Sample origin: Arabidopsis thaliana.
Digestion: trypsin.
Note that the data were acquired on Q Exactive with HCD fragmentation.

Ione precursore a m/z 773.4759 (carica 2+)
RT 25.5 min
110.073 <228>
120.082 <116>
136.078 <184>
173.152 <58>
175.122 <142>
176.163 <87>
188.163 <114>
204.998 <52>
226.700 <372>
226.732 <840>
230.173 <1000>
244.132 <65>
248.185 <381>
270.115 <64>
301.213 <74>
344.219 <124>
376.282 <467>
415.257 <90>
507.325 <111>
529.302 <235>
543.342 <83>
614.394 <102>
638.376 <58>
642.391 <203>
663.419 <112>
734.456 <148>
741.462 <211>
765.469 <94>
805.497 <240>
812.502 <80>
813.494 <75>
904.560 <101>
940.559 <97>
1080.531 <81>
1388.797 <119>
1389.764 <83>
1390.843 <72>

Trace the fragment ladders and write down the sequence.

Converting the precursor at m/z 773.4759 (2+) to neutral mass gives 1544.937 Da.

Stepping through the y ions from the C-terminus, beginning from water plus a proton (19.018):
y1 376.282: +357.264 = K(+229.16)
y2 507.325: +131.043 = M
y 663.419: +156.094 = a gap (could be R, or G + V, in either order)
y 734.456: +71.037 = A
y 805.497: +71.041 = A
y 904.560: +99.063 = V
Spacing between the final y ion and MH+: 641.38 = a stretch of undetermined residues

Series: b; read from: N-terminus; start: a proton (1.007):
b1 344.219: +343.212 = N with the terminal +229.16
b2 415.257: +71.038 = A
b3 529.302: +114.045 = N
b4 642.391: +113.089 = L/I
b5 741.462: +99.071 = V
b6 812.502: +71.040 = A
b 940.559: +128.057 = a gap (could be Q, or A + G, in either order)
Gap from the last b ion to MH+ - H2O: 587.37 = a stretch of undetermined residues

Across the two ladders, b 940.559 to the complement of y 663.419: 57.03 = G
Across the two ladders, b 940.559 to the complement of y 507.325: 99.07 = V

Spectrum assigned to [TMT6plex]-NANLVAAGVMK[TMT6plex] (calc. 1544.911 Da). The mass differences alone cannot distinguish L from I.

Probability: 99%
Peaks accounted for: intact tag at 230.17, y1 at 376.28, y6 at 805.50, b3 at 529.30, b5 at 741.46, b4 at 642.39, y5 at 734.46, b1 at 344.22, y4 at 663.42, y2 at 507.33, a4 at 614.39, y7 at 904.56, b8 at 940.56, b2 at 415.26, b6 at 812.50, b6 13C at 813.49